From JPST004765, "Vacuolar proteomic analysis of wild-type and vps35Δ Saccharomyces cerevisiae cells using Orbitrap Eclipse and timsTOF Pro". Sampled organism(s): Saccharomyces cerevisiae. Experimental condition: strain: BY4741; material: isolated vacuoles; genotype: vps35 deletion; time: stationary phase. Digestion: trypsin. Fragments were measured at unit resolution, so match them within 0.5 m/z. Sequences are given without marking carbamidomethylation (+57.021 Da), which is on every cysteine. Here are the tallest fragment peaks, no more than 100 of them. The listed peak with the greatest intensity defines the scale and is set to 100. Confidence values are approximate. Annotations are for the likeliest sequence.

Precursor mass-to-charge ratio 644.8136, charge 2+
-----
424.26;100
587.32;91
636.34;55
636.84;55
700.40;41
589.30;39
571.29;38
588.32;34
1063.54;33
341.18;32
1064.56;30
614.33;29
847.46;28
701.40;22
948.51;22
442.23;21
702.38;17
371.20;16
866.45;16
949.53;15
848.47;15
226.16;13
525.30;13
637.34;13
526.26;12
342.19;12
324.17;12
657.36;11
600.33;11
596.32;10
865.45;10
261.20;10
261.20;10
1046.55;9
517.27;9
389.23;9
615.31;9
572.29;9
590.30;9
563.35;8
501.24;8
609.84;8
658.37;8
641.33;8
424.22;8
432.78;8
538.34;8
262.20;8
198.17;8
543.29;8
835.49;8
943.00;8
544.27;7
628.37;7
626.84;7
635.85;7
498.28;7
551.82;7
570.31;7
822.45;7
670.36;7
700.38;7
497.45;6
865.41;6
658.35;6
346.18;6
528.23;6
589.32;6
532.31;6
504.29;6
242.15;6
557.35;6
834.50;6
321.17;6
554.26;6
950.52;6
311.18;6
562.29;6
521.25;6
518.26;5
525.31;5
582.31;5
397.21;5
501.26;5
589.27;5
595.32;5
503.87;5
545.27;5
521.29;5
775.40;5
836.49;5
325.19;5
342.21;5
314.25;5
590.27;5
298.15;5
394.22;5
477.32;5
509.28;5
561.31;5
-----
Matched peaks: y4 = 424.26, y5 = 587.32, y6 = 700.40, b5 = 589.30, b5-H2O = 571.29, y5 iso1 = 588.32, y9 = 1063.54, b3 = 341.18, y7 or b7-H2O = 847.46, y6 iso1 = 701.40, y8 = 948.51, b4 = 442.23, y8 iso1 = 949.53, b2 = 226.16, b3-NH3 = 324.17, y10^2 = 596.32, b7 = 865.45, y3 = 261.20, y9-NH3 = 1046.55, a2 = 198.17, y5-NH3 = 570.31, a5 = 561.31
Candidate peptides:
1. [+26.0157]-AQDTFIYYGGK (85%)
Precursor error: -0.7 ppm | Bond coverage: 8 of 10 | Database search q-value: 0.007 | Order taken from the database: G9-K11